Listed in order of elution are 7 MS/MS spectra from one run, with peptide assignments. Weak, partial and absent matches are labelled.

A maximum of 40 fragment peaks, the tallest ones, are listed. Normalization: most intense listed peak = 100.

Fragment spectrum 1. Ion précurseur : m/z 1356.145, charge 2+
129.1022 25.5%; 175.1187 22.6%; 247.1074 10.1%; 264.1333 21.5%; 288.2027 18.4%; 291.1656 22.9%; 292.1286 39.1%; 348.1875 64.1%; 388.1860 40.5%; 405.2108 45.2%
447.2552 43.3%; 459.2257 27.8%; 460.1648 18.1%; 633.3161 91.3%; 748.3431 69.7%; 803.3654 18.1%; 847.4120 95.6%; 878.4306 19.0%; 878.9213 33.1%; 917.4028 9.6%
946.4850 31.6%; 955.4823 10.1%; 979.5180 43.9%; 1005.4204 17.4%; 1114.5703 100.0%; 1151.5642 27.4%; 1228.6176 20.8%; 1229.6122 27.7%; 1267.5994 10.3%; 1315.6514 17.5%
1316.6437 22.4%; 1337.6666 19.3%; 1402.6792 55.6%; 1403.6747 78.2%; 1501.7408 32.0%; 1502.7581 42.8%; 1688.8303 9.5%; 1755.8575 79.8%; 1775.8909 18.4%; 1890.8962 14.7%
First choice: QYLASQEDSSVVSSNPAVVN(deam)GEVGGSK at M+2
Probability: 90%
Assigned peaks:
291.1656,y3
348.1875,y4
447.2552,y5
633.3161,y7
748.3431,y8
847.4120,y9
946.4850,y10
1114.5703,y12
1228.6176,y13
1315.6514,y14
1402.6792,y15
1501.7408,y16
292.1286,b2
405.2108,b3
129.1022,y1-H2O
388.1860,b3-NH3
459.2257,b4-NH3
803.3654,b7-NH3
917.4028,b8-H2O
1005.4204,b9-NH3
264.1333,a2
460.1648,int. SQED
1229.6122,y13 13C
1316.6437,y14 13C
1403.6747,y15 13C

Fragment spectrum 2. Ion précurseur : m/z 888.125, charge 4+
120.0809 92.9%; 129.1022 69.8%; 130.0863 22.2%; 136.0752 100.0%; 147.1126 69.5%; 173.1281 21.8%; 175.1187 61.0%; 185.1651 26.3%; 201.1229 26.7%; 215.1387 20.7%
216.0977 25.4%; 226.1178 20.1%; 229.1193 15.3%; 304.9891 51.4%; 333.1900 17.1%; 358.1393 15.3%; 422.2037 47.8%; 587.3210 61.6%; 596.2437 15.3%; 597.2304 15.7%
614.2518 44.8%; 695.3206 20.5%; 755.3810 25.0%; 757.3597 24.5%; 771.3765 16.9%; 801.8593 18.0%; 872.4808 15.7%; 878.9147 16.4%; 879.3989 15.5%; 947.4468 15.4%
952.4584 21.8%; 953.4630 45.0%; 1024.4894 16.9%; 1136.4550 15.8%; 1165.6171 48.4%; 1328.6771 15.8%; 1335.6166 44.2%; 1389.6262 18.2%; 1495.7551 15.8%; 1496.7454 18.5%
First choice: QGSGSSQPM(ox)EVQEGYGFGSDDPYSSAEPHVSGMK at M+1
Probability: 60%
Close rivals: another sequence or form - 40%
Assigned peaks:
147.1126,y1
422.2037,y4
755.3810,y7
1389.6262,y13
695.3206,y13++
129.1022,y1-H2O
130.0863,y1-NH3
1024.4894,y10-H2O
614.2518,b7-H2O
120.0809,F immonium
136.0752,Y immonium

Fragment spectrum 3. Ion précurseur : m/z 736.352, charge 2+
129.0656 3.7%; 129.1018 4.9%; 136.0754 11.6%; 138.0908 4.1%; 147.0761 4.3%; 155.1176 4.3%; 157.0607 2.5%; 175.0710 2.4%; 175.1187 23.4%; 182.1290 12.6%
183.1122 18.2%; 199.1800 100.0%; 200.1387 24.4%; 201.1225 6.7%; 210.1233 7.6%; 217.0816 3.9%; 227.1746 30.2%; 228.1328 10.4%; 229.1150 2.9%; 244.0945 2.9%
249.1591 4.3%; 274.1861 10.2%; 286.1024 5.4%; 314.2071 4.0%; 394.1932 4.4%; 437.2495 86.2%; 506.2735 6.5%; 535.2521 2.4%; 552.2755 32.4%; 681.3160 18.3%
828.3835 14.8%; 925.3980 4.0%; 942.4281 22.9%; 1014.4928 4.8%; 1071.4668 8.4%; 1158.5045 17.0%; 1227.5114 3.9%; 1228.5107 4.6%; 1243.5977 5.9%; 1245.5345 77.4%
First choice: LISSENFEN(deam)YVR
Probability: 99%
Assigned peaks:
175.1187,y1
274.1861,y2
437.2495,y3
552.2755,y4
681.3160,y5
828.3835,y6
942.4281,y7
1071.4668,y8
1158.5045,y9
1245.5345,y10
227.1746,b2
314.2071,b3
535.2521,y4-NH3
925.3980,y7-NH3
1227.5114,y10-H2O
1228.5107,y10-NH3
199.1800,a2
147.0761,int. SS-CO
157.0607,int. SS-H2O
175.0710,int. SS
183.1122,int. IS-H2O
201.1225,int. IS
217.0816,int. SE
136.0754,Y immonium

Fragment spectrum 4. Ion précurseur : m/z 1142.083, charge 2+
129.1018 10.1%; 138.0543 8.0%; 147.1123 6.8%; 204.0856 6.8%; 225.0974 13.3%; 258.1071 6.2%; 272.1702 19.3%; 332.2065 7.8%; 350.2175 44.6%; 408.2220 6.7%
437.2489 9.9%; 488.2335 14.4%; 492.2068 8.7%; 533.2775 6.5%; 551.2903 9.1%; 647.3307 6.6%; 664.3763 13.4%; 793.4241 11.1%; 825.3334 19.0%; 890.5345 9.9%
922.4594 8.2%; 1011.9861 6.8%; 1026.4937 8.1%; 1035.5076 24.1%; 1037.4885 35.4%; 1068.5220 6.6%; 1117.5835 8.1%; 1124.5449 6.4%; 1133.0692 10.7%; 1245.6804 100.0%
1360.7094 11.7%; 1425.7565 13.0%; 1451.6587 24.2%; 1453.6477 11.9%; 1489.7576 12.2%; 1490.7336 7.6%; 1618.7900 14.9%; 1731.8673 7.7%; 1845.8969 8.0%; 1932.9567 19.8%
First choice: LVHSNLEEDPEEVRVEFIK at M+1
Probability: 99%
Assigned peaks:
147.1123,y1
890.5345,y7
1245.6804,y10
1360.7094,y11
1489.7576,y12
1618.7900,y13
1731.8673,y14
1845.8969,y15
1932.9567,y16
1035.5076,y17++
350.2175,b3
437.2489,b4
551.2903,b5
664.3763,b6
793.4241,b7
922.4594,b8
1037.4885,b9
1011.9861,b17++
1068.5220,b18++
129.1018,y1-H2O
1026.4937,y17-H2O++
332.2065,b3-H2O
533.2775,b5-H2O
1133.0692,precursor-NH3++
225.0974,int. HS

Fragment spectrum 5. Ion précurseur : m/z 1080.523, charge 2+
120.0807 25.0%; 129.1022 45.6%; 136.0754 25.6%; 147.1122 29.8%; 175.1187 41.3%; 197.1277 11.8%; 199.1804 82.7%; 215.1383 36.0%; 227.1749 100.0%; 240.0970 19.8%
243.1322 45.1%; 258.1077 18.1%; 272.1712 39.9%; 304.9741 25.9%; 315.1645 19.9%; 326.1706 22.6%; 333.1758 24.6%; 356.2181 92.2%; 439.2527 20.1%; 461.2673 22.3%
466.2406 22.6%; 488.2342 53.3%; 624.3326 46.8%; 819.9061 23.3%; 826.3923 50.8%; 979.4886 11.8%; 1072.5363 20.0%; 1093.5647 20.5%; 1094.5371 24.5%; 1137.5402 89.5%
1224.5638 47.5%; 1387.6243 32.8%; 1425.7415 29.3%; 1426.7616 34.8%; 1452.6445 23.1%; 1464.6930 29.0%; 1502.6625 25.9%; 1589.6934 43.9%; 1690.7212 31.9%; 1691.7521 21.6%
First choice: LLELTSDYSPDVSDYKEGK at M+1
Probability: 99%
Assigned peaks:
147.1122,y1
333.1758,y3
461.2673,y4
624.3326,y5
826.3923,y7
1137.5402,y10
1224.5638,y11
1387.6243,y12
1502.6625,y13
1589.6934,y14
227.1749,b2
356.2181,b3
129.1022,y1-H2O
315.1645,y3-H2O
199.1804,a2
197.1277,int. LT-H2O
215.1383,int. LT
243.1322,int. LE
136.0754,Y immonium

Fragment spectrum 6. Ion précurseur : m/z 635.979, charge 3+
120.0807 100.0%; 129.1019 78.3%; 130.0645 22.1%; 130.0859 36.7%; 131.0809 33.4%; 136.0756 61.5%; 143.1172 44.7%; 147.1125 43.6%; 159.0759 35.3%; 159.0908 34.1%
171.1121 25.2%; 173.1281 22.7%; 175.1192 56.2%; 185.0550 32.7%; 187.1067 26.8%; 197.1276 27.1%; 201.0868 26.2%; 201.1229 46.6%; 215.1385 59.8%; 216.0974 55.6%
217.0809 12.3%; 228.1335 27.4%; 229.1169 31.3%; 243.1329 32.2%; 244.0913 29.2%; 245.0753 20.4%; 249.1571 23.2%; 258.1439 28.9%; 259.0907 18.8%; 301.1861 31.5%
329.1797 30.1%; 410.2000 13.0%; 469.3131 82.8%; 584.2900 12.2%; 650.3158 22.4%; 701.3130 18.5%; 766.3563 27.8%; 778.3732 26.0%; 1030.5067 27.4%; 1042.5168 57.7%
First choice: SAGIIEDVGGEVQNM(ox)LEK at M+1
Probability: 90%
Assigned peaks:
147.1125,y1
650.3158,y5
778.3732,y6
159.0759,b2
216.0974,b3
329.1797,b4
129.1019,y1-H2O
130.0859,y1-NH3
258.1439,y2-H2O
131.0809,a2
301.1861,a4
244.0913,int. GGE

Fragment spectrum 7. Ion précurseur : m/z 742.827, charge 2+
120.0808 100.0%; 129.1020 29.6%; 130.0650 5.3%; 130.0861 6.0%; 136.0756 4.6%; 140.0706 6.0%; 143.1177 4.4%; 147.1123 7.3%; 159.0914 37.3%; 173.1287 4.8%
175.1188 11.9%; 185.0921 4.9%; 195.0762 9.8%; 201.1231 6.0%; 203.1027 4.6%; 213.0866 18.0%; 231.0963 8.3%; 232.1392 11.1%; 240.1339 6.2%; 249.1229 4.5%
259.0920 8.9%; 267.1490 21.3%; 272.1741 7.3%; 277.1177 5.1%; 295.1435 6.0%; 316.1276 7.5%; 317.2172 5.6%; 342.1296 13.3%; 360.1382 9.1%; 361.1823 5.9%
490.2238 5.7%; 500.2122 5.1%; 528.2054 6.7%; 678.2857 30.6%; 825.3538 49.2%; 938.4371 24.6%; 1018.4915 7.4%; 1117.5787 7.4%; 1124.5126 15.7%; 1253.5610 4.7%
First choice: ETEWLFGMEEGR at M+1
Probability: 99%
Assigned peaks:
175.1188,y1
232.1392,y2
361.1823,y3
490.2238,y4
678.2857,y6
825.3538,y7
938.4371,y8
1124.5126,y9
1253.5610,y10
231.0963,b2
360.1382,b3
213.0866,b2-H2O
342.1296,b3-H2O
528.2054,b4-H2O
203.1027,a2
259.0920,int. EE
316.1276,int. EW
120.0808,F immonium
159.0914,W immonium

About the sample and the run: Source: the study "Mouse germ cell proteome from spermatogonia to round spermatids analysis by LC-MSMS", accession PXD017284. The sample analysed here came from Mus musculus. Sample details: material: male germ cells; time: round spermatids; fraction: fraction 1. Cleaved with trypsin. For these measurements the instrument was Q Exactive HF and fragmentation was done by HCD.